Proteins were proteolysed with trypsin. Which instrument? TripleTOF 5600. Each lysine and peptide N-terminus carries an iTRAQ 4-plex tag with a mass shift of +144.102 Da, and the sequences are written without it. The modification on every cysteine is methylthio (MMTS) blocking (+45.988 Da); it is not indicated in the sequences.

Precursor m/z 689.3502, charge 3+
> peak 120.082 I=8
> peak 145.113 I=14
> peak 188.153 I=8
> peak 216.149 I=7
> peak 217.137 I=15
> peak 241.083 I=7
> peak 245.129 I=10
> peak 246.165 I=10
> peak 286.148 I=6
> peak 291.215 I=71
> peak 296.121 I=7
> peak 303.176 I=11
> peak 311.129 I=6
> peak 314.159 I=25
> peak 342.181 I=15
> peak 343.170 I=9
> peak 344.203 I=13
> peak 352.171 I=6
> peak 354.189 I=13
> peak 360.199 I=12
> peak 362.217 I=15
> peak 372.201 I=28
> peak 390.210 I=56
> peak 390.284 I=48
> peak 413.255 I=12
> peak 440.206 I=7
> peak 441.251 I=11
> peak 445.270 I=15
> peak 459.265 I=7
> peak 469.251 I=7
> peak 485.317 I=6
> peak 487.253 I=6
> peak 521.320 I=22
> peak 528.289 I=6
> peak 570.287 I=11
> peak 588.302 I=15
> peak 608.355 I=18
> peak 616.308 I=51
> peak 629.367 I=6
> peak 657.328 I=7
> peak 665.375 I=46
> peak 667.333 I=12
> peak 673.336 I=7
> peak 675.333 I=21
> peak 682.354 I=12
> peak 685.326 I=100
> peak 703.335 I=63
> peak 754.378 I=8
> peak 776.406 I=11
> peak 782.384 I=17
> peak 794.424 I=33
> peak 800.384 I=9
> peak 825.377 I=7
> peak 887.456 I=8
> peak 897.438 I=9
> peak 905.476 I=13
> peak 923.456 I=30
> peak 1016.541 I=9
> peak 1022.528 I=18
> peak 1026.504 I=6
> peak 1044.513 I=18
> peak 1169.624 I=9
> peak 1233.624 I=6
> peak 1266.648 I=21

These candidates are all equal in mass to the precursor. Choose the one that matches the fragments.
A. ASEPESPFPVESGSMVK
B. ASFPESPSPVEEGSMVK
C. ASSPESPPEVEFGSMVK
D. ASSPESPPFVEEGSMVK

D fits best.

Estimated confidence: secure
Peak annotations: 685.326 (b6-H2O), 291.215 (y1), 703.335 (b6), 390.210 (b3), 616.308 (b5), 390.284 (y2), 665.375 (y5), 794.424 (y6), 923.456 (y7), 372.201 (b3-H2O), 521.320 (y3), 1266.648 (y10), 1044.513 (b9), 608.355 (y4), 1022.528 (y8), 782.384 (b7-H2O), 362.217 (a3), 342.181 (int(PPF)), 682.354 (y11^2+), 441.251 (int(PPFV)), 303.176 (b2), 570.287 (int(PPFVE)), 776.406 (y6-H2O), 245.129 (int(PF)), 800.384 (b7), 897.438 (b8), 188.153 (a1), 120.082 (immonium F), 469.251 (b4-H2O), 216.149 (b1), 1026.504 (b9-H2O)